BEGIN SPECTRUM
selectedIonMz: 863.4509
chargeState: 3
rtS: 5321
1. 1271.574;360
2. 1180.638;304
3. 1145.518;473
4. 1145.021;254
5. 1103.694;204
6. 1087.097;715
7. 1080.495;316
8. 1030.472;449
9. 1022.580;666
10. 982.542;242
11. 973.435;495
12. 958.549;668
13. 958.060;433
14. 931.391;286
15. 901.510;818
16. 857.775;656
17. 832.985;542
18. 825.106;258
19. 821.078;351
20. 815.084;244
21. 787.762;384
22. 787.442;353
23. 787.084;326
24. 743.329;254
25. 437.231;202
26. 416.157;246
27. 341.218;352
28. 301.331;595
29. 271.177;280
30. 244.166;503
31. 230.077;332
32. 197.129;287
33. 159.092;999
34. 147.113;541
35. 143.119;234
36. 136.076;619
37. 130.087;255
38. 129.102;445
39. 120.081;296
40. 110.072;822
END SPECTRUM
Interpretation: DNWEELHNRYQGGFLISRLIK 90%
PTMs: none
Formula: C117H178N34O33
Calculated mass: 2587.3296 Da
Precursor mass error: +0.5 ppm
Matched intensity: 53%
Bond coverage: 9 of 20
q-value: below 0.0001
Organism: Mus musculus
Peak assignments:
y1	147.113
y10	1103.694
y14^2	832.985
y15^2	901.510
y16^2	958.060
y17^2	1022.580
y18^2	1087.097
y20^3	825.106
b2	230.077
b3	416.157
b11^2	743.329
y1-18	129.102
y1-17	130.087
precursor-17^3	857.775
imm. H	110.072
imm. F	120.081
imm. Y	136.076
imm. W	159.092

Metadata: Sample source (organism): Mus musculus. The sample: strain: C57BL/10J; extract: SDS lysate, MED FASP LysC and trypsin digest. The proteins underwent trypsin digestion. MS2 spectra: HCD, acquired on Q Exactive HF.